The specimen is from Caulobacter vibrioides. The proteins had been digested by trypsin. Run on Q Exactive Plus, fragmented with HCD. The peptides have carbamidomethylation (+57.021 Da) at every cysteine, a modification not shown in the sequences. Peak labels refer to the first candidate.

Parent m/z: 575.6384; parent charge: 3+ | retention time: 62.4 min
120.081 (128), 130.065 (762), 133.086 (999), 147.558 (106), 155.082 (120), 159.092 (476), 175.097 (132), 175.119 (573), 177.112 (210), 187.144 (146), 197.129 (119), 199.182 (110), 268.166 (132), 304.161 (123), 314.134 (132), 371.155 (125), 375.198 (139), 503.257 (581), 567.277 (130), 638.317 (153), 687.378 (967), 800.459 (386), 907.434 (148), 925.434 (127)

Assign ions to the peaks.
175.119,y1 +R
304.161,y2 +E
375.198,y3 +A
503.257,y4 +Q
687.378,y6 +LA
800.459,y7 +L
155.082,b2 +GP
371.155,b4 +TD
567.277,b6 +PV
638.317,b7 +A
925.434,b9 +WT
907.434,b9-H2O
197.129,internal PV
268.166,internal PVA
314.134,internal PTD
159.092,imm. W

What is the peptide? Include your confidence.
GPTDPVAWTLLAQAER
Probability correct: 99%